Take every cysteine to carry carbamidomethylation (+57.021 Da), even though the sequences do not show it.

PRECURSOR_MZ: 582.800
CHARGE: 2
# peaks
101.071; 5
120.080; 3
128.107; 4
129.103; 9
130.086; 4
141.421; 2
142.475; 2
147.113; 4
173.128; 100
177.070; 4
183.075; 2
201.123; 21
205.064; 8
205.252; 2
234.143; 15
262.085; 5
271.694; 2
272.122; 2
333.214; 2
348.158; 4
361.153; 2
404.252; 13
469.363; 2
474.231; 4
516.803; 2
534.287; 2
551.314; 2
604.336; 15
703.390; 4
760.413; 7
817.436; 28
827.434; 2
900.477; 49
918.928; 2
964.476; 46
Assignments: [(147.113, "y1 +K"), (234.143, "y2 +S"), (333.214, "y3 +V"), (404.252, "y4 +A"), (604.336, "y6 +AE"), (703.390, "y7 +V"), (760.413, "y8 +G"), (817.436, "y9 +G"), (964.476, "y10 +M[Oxidation]"), (201.123, "b2 +TV"), (348.158, "b3 +M[Oxidation]"), (129.103, "y1-H2O"), (130.086, "y1-NH3"), (900.477, "y10-CH4SO"), (474.231, "y10-NH3^2"), (173.128, "a2"), (177.070, "M[Oxidation]G-CO internal"), (205.064, "M[Oxidation]G internal"), (262.085, "M[Oxidation]GG internal"), (272.122, "AEA internal"), (361.153, "VM[Oxidation]GG internal")]
Possible identities:
- TVM[Oxidation]GGVAEAVSK	0.99
PTMs: oxidation on M3
Molecular formula: C48H85N13O18S
Matched intensity: 91%
Cleavages seen: 9 of 11
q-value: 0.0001
Protein: Embryonic alpha globin e1 (hbae1.1, Q7ZT21)
Position in protein: 63-74
Species: Danio rerio
Precursor neutral mass: 1163.585 Da

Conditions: The sample was taken from Danio rerio. Sample conditions: material: larval heads. The protease used was trypsin. Acquisition instrument: Q Exactive. Charge deconvolution was applied to those fragments whose charge was readable.